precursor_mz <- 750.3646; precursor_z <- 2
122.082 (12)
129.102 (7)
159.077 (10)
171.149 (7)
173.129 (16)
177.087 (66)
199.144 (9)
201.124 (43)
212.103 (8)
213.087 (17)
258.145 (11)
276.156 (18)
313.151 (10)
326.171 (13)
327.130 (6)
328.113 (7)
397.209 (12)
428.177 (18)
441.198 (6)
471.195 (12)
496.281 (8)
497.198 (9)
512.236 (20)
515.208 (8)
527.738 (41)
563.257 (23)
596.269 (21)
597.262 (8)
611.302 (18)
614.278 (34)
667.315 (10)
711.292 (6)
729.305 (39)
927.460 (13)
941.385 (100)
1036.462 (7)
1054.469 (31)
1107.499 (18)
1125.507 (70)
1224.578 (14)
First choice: DPNTSVDPDLAVVTG (99%)
Modifications: none; Formula: C63H102N16O26; Calculated mass: 1498.7151 Da; Matched intensity: 80%; Bonds covered: 11 of 14; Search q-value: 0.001; Protein: Heat shock 70 kDa protein 13 (HSPA13, P48723); Location: 425-439; Order not fixed by the main ion series: D1-P2, P8-D9, T14-G15
Assigned peaks: 177.087 = y2 +TG; 276.156 = y3 +V; 213.087 = b2 +DP; 327.130 = b3 +N; 428.177 = b4 +T; 515.208 = b5 +S; 614.278 = b6 +V; 729.305 = b7 +D; 941.385 = b9 +PD; 1054.469 = b10 +L; 1125.507 = b11 +A; 1224.578 = b12 +V; 159.077 = y2-H2O; 258.145 = y3-H2O; 497.198 = b5-H2O; 596.269 = b6-H2O; 711.292 = b7-H2O; 1036.462 = b10-H2O; 1107.499 = b11-H2O; 171.149 = int VV-CO; 173.129 = int VT-CO; 199.144 = int VV; 201.124 = int VT; 212.103 = int PN; 313.151 = int PNT; 326.171 = int PDL; 328.113 = int DPD; 397.209 = int PDLA; 441.198 = int DPDL; 496.281 = int PDLAV

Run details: The sample was prepared from Homo sapiens. Digestion: none; peptides measured without protease treatment. Spectra were acquired by HCD fragmentation; the instrument was Q Exactive.